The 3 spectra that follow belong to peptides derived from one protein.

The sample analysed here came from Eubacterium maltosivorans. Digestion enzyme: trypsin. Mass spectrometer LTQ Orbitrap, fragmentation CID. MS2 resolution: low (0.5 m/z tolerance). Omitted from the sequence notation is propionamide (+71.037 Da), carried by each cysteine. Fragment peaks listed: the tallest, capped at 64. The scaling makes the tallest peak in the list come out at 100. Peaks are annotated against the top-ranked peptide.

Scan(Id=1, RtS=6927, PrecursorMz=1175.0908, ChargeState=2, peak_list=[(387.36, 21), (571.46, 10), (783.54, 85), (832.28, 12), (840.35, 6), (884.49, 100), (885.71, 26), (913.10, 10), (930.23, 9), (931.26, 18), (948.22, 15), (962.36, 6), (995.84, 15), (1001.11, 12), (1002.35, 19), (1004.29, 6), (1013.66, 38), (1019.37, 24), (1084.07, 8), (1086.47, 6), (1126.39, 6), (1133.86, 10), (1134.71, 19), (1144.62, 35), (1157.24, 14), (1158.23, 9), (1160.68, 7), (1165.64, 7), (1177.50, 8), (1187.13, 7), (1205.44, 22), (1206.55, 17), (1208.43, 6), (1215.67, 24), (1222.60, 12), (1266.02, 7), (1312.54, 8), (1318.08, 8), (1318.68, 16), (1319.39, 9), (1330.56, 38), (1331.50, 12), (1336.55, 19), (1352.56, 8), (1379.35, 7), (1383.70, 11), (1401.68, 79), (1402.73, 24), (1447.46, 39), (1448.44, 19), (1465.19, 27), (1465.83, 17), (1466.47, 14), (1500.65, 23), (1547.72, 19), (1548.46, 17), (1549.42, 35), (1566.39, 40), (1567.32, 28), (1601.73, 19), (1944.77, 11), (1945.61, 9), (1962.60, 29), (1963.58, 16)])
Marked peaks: {"y3 +LVR": 387.36, "y5 +AI": 571.46, "y7 +PD": 783.54, "y8 +T": 884.49, "y9 +E": 1013.66, "y10 +M": 1144.62, "y11 +A": 1215.67, "y12 +D": 1330.56, "y13 +A": 1401.68, "y14 +V": 1500.65, "y15 +T": 1601.73, "y18^2 +ENY": 1004.29, "b8": 948.22, "b9 +A": 1019.37, "b10 +D": 1134.71, "b11 +A": 1205.44, "b12 +M": 1336.55, "b13 +E": 1465.83, "b14 +T": 1566.39, "b18": 1962.60, "y10-18": 1126.39, "y12-18": 1312.54, "y13-18": 1383.70, "b7-17": 832.28, "b8-18": 930.23, "b8-17": 931.26, "b9-17": 1002.35, "b12-18": 1318.68, "b12-17": 1319.39, "b13-18": 1447.46, "b18-18": 1944.77, "a11": 1177.50, "b11 M+1": 1206.55, "y12 M+1": 1331.50, "y13 M+1": 1402.73, "b13-18 M+1": 1448.44, "b14 M+1": 1567.32, "b18-18 M+1": 1945.61, "b18 M+1": 1963.58}
Likeliest peptide: LLDENYTVADAMETPDAILVR
How sure: 99%

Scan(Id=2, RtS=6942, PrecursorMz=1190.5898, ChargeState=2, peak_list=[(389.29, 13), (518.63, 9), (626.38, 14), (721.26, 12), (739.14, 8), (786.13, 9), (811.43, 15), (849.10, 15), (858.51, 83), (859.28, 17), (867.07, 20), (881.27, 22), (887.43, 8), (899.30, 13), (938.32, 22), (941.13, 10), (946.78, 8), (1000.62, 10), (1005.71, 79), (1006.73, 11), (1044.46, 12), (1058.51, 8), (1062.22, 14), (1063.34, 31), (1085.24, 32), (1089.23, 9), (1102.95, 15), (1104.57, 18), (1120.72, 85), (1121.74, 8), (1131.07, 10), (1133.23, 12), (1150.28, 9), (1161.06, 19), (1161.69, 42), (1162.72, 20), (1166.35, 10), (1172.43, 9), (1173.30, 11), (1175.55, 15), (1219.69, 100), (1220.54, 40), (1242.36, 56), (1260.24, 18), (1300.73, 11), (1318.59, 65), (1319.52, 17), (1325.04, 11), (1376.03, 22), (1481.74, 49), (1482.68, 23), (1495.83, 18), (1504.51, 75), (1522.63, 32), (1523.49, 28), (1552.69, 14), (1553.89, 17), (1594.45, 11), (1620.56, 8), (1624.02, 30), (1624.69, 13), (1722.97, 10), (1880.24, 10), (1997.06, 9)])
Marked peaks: {"y3 +TLR": 389.29, "y4 +E": 518.63, "y7 +PNE": 858.51, "y8 +F": 1005.71, "y9 +D": 1120.72, "y10 +V": 1219.69, "y11 +V": 1318.59, "y12 +Y": 1481.74, "y13 +A": 1552.69, "y14 +A": 1624.02, "y15 +V": 1722.97, "y17^2 +GT": 941.13, "y19^2 +ED": 1063.34, "b10": 899.30, "b12 +YV": 1161.69, "b15 +VDF": 1522.63, "y11-18": 1300.73, "b11-18": 1044.46, "y8 M+1": 1006.73, "y9 M+1": 1121.74, "b12 M+1": 1162.72, "y10 M+1": 1220.54, "y11 M+1": 1319.52, "y12 M+1": 1482.68, "b15 M+1": 1523.49}
Likeliest peptide: AALEDGTVAAYVVDFPNEETLR
How sure: 99%

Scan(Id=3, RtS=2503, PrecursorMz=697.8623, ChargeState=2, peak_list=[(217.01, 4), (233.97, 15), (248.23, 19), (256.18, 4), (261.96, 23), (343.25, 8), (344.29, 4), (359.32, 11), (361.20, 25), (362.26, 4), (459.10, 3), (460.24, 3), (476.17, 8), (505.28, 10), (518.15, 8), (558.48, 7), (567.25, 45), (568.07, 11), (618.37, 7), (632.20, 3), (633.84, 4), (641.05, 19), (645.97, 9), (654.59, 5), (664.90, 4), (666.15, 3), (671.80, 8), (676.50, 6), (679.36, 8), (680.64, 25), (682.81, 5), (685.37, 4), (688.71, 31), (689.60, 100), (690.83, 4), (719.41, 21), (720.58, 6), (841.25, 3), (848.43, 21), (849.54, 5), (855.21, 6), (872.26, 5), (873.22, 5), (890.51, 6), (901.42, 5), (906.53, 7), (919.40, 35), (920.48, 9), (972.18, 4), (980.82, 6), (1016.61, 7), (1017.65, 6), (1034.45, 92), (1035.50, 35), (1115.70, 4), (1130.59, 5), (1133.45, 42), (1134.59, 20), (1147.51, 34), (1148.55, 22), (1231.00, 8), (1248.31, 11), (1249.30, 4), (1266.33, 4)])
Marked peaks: {"y2 +TK": 248.23, "y4 +KE": 505.28, "y5 +L": 618.37, "y6 +T": 719.41, "y7 +E": 848.43, "y8 +A": 919.40, "y9 +D": 1034.45, "y10 +V": 1133.45, "y10^2": 567.25, "y11^2 +F": 641.05, "b2 +NF": 261.96, "b3 +V": 361.20, "b4 +D": 476.17, "b8": 890.51, "b10 +KE": 1147.51, "y8-18": 901.42, "y9-18": 1016.61, "y10-18": 1115.70, "b3-18": 343.25, "b4-17": 459.10, "b8-18": 872.26, "b8-17": 873.22, "b10-17": 1130.59, "a2": 233.97, "precursor-18^2": 688.71, "b3 M+1": 362.26, "y6 M+1": 720.58, "y7 M+1": 849.54, "y8 M+1": 920.48, "y9-18 M+1": 1017.65, "y9 M+1": 1035.50, "y10 M+1": 1134.59, "b10 M+1": 1148.55}
Likeliest peptide: NFVDAETLKETK
How sure: 99%

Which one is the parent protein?
D-3-phosphoglycerate dehydrogenase (CPZ25_016590, A0A4P9CDB3).

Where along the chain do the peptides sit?
LLDENYTVADAMETPDAILVR (18-38), NFVDAETLKETK (210-221), AALEDGTVAAYVVDFPNEETLR (242-263).

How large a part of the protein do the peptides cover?
55 of 389 residues, which is 14%.